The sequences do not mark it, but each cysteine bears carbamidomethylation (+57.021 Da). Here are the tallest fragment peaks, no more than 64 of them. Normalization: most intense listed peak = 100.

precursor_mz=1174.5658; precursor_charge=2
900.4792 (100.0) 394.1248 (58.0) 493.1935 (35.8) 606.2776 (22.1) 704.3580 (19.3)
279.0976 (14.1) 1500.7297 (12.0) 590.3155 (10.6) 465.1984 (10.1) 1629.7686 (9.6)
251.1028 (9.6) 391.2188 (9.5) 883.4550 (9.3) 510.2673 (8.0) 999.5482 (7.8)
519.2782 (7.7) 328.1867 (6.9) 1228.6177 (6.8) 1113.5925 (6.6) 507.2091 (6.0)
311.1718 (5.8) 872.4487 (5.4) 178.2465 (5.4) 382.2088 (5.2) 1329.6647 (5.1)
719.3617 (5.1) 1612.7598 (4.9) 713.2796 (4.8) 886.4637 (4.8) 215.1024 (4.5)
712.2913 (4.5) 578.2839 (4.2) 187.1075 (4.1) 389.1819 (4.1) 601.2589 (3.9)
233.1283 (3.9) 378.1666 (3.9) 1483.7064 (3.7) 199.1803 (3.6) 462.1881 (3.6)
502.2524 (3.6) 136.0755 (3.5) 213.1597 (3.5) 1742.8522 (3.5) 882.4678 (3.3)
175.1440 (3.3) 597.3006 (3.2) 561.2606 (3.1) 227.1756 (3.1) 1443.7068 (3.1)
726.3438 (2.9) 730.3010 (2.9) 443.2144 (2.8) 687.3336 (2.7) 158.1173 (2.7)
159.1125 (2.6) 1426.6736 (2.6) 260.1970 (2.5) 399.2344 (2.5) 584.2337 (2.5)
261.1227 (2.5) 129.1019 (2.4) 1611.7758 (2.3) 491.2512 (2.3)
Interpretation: not identified
Measured neutral mass: 2347.117 Da

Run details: Species: Prevotella intermedia ATCC 25611 = DSM 20706. Sample conditions: strain: ATCC 25611. The proteins underwent trypsin digestion. Spectrometer: Orbitrap Fusion Lumos.